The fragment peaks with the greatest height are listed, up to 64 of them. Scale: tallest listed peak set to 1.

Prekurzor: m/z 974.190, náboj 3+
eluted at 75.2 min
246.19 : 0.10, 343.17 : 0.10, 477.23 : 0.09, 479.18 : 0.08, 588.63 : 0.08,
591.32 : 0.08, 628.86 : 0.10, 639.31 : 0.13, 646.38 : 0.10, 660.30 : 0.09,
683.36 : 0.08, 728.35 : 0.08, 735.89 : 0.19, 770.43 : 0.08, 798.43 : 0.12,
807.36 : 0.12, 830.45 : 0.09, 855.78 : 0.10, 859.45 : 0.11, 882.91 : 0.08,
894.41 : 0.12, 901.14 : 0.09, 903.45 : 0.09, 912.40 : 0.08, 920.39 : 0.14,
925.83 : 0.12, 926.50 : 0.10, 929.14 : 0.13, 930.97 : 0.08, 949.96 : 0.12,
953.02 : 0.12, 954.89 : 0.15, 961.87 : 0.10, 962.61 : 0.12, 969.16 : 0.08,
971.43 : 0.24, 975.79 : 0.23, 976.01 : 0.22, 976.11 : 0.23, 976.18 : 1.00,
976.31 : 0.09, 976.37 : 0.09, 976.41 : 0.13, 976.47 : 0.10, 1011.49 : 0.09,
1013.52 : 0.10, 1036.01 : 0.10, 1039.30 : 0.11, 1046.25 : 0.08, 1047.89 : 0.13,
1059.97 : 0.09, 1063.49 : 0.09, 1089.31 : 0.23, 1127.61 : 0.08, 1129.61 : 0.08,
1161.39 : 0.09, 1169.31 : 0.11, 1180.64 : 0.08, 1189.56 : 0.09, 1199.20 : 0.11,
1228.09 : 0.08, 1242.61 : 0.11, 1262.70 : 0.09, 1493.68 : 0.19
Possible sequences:
* IAQKDIEQSIKSETSGSFEDALLAIVK (60%)
* something else (40%)
Observed mass: 2919.548 Da
Explained peaks: y2+ at 246.19; b13++ at 735.89; b7+ at 798.43; b8+ at 926.50; b9+ at 1013.52; y12+ at 1262.70

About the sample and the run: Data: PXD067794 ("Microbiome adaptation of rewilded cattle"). Biological source: Bos taurus. The study examines the gut microbiome of a herd of rewilded cattle foraging on forest plants, grasses and seaweeds, using metagenomics, metaproteomics and plant DNA sequencing. Faecal samples from one collection period were analysed by metaproteomics to see which forages are digested and how microbial functions look. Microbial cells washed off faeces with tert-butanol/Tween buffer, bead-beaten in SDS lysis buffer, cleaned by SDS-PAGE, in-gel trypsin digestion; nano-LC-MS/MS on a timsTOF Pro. Recorded for this sample: material: feces; setting: rewilded free-ranging herd, forest and coastal foraging; extract: microbial cell protein, in-gel tryptic digest. Digestion enzyme: trypsin. The mass spectrometer used for acquisition was timsTOF Pro.